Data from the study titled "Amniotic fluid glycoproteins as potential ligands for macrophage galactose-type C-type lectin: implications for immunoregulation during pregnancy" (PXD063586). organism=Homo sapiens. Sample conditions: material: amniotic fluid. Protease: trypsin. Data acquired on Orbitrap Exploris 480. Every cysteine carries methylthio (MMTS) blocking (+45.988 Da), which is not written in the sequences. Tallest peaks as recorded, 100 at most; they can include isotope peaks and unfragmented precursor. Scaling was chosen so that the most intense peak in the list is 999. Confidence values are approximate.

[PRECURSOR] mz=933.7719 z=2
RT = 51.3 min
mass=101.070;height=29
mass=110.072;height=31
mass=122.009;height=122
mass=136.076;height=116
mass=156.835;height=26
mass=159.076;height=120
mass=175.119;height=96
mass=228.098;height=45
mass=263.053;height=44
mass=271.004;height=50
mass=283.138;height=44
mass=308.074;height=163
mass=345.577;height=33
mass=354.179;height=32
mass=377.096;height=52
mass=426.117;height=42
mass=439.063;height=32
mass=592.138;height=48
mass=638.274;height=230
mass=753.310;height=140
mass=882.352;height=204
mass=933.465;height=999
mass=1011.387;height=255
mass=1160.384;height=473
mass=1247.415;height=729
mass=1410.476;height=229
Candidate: TGCCYSCEEDSCQVR (confidence 0.99)
Modifications: only the fixed ones; Protein match: Mucin-5B (MUC5B, Q9HC84); Residues: 5647-5661; Species: Homo sapiens; Order taken from the database: T1-G2, E9-D10, S11-V14
Fragment annotation:
- imm(Q), 101.070
- imm(Y), 136.076
- b2+, 159.076
- y1+, 175.119
- b3+, 308.074
- b4-H2O+, 439.063
- y5+, 638.274
- y7+, 882.352
- y8+, 1011.387
- y9+, 1160.384
- y10+, 1247.415
- y11+, 1410.476